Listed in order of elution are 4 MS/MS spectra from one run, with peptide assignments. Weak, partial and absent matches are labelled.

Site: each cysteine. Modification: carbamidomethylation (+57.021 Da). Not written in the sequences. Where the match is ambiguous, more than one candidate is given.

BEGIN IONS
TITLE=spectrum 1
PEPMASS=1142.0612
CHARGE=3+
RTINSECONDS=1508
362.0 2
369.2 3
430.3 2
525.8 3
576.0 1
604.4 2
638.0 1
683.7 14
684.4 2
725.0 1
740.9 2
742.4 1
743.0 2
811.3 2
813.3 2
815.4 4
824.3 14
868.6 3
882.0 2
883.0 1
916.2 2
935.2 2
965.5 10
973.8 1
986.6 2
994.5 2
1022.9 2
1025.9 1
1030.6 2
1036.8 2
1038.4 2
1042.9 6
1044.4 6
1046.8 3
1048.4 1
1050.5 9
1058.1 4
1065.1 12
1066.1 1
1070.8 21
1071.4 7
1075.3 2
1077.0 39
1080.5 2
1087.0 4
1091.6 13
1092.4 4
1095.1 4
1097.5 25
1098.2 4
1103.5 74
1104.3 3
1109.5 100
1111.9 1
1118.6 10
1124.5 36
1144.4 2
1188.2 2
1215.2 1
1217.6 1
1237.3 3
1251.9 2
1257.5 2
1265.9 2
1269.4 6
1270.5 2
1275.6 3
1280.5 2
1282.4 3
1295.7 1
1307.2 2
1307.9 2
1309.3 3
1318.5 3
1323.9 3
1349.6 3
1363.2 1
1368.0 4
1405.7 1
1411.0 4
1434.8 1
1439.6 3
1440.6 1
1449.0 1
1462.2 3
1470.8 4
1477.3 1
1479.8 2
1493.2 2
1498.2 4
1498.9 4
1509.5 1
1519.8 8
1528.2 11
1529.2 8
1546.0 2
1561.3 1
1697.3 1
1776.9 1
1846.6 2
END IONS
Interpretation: VTNDSSSSSSSS[+79.9663]SSDS[+79.9663]DS[+79.9663]DGEEHDSDRAPPR [uncertain, 40%]; else VTNDSSSSSSS[+79.9663]SSSDS[+79.9663]DS[+79.9663]DGEEHDSDRAPPR [outside chance, 20%]; else VTNDSSSSSS[+79.9663]SSSSDS[+79.9663]DS[+79.9663]DGEEHDSDRAPPR [outside chance, 15%]; else VTNDSSSSSSSSS[+79.9663]SDS[+79.9663]DS[+79.9663]DGEEHDSDRAPPR [outside chance, 10%]
These differ only in where the modification sits.
Organism: Mus musculus
Annotated peaks (first sequence): p-H3PO4^3 1109.5; y30-H2O^3 or y30-NH3^3 1103.5; y12^2 683.7; y14^2 824.3; b29-H3PO4^2 1528.2; y16^2 965.5; y9 1050.5; y25^2 1411.0; y27^2 1498.2; y23^2 1323.9; y24-H3PO4^2 1318.5; y9^2 525.8; b14-H3PO4 1282.4; y3 369.2; y22^2 1280.5; y15^2 882.0; y17^2 1022.9; b27^2 1493.2; y20-H3PO4^2 1144.4; b18-H3PO4 1846.6

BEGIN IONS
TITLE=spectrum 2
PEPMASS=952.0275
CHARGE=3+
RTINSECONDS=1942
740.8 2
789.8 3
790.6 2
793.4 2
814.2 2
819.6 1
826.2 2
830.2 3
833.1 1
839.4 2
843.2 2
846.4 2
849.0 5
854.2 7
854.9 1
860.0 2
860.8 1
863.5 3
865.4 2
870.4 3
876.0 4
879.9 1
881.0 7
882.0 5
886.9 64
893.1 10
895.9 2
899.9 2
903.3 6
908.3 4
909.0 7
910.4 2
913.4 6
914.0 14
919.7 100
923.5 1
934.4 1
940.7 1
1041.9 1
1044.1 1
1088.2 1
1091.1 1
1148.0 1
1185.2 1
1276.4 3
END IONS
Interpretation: unidentified

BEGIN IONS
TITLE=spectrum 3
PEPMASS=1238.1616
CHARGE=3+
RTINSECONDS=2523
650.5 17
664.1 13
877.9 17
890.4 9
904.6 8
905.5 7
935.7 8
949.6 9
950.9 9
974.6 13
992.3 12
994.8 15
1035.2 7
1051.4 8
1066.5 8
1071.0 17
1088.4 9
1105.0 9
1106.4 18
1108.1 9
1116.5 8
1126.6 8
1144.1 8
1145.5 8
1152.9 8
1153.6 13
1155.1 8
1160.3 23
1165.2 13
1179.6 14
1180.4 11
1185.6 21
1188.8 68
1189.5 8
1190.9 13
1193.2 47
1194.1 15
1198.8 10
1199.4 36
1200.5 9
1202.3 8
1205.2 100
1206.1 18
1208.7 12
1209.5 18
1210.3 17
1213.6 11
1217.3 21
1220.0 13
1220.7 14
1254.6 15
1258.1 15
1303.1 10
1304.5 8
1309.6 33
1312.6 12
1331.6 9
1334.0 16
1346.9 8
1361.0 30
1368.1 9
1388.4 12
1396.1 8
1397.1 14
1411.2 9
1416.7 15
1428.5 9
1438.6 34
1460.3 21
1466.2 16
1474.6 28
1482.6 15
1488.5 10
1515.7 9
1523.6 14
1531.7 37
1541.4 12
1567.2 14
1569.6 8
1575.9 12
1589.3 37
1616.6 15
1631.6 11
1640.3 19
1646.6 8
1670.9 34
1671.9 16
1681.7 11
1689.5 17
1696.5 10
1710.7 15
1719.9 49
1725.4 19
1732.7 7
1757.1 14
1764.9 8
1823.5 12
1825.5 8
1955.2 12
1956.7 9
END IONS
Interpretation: CIFTQNVQDVRS[+79.9663]DNEEEEEEEEEEEAESTK isolated at M+1 [probable, 95%]
Molecular formula: C145H224N39O71PS | Organism: Mus musculus
Annotated peaks: p-H3PO4^3 1205.2; y28^2 1719.9; b19-H2O^2 1193.2; y25^2 1531.7; b25^2 1589.3; y12 1438.6; y28-H3PO4^2 1670.9; y11 1309.6; y22^2 1361.0; y24^2 1474.6; b23^2 1460.3; b27-H3PO4^2 1640.3; b9 1106.4; b5 650.5; b27^2 1689.5; b8-NH3 974.6; b26-H3PO4^2 1575.9; y14 1696.5; b23-H3PO4^2 1411.2; y27^2 1646.6; y9 1051.4; b22-H3PO4^2 1346.9; b19-H3PO4^2 1152.9; b19^2 1202.3; y17^2 1035.2; b28^2 1732.7

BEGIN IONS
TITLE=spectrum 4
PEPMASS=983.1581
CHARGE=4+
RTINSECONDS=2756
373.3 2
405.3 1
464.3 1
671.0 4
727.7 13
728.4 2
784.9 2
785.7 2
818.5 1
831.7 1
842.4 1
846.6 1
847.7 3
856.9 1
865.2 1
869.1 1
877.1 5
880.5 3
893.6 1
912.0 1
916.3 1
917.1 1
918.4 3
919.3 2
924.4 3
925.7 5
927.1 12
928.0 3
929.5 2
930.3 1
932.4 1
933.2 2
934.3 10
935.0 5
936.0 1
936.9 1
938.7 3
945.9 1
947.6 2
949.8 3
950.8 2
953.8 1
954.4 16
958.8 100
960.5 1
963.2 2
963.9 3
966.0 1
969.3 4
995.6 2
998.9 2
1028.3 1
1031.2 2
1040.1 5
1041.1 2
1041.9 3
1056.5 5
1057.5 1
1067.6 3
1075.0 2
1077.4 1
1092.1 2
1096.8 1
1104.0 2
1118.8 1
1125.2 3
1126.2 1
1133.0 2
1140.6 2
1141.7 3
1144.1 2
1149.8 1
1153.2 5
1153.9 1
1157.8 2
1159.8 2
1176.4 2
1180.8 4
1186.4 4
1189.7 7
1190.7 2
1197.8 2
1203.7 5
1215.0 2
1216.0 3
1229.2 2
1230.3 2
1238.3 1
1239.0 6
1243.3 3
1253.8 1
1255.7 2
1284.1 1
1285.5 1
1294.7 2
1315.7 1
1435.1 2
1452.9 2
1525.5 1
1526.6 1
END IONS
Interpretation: ANTSSDLEKDDDAYKT[+79.9663]EDS[+79.9663]DDIHFEPVVQMPEK isolated at M+1 [outside chance, 30%]; else ANTSS[+79.9663]DLEKDDDAYKTEDS[+79.9663]DDIHFEPVVQMPEK isolated at M+1 [outside chance, 20%]; else ANTS[+79.9663]SDLEKDDDAYKTEDS[+79.9663]DDIHFEPVVQMPEK isolated at M+1 [outside chance, 20%]; else ANTSSDLEKDDDAY[+79.9663]KTEDS[+79.9663]DDIHFEPVVQMPEK isolated at M+1 [outside chance, 15%]
These differ only in where the modification sits.
Organism: Mus musculus
Annotated peaks (first sequence): p-H3PO4^4 958.8; y12^2 727.7; y8 927.1; y16-H3PO4^2 934.3; b21-H3PO4^2 1189.7; y9 1056.5; b18^2 1040.1; y10 1203.7; y8 13C 928.0; b17-H3PO4^2 933.2; y13^2 784.9; y3 373.3; b25-H3PO4^2 1452.9; y9 13C 1057.5

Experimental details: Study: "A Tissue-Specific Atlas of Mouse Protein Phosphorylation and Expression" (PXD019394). The sample derives from Mus musculus. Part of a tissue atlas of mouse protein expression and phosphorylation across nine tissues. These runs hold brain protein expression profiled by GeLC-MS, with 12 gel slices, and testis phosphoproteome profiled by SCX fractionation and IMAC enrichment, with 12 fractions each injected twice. The protease here was trypsin. MS/MS on LTQ Orbitrap, fragmentation by CID. Expect fragment mass errors of up to 0.5 m/z.